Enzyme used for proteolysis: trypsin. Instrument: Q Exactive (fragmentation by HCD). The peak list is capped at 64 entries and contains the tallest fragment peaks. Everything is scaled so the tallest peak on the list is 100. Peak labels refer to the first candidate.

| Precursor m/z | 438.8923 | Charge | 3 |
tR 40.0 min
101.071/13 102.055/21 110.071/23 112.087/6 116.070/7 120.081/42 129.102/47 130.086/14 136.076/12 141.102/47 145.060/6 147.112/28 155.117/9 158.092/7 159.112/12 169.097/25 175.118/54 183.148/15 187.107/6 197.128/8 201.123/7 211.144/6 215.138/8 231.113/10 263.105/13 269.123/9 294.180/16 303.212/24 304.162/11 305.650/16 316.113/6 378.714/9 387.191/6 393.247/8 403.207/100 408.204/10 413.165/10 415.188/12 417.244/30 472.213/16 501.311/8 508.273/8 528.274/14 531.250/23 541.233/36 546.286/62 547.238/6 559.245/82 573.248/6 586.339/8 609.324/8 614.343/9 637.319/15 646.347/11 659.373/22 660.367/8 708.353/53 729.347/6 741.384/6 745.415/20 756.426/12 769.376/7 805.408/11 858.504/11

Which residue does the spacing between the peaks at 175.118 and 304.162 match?
Gap: 129.044 | Match: glutamate (E) | Residue mass: 129.043

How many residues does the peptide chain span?
Residue count: 11.

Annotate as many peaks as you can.
y(1) at 175.118, y(2) at 304.162, y(3) at 417.244, y(4) at 546.286, y(5) at 659.373, y(6) at 756.426, y(6)^2+ at 378.714, b(3) at 415.188, b(4) at 472.213, b(5) at 559.245, b(7) at 769.376, y(1)-NH3 at 158.092, y(4)-H2O at 528.274, b(2)-NH3 at 269.123, b(5)-H2O at 541.233, a(5) at 531.250, a(7) at 741.384, int(EEG) at 316.113, imm E at 102.055, imm R-NH3 at 112.087

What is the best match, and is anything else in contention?
1. REEGSPLELER (99%)

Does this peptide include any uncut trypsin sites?
Count: 1. Location: after R1.

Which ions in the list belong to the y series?
y1, y2, y3, y4, y5 and y6.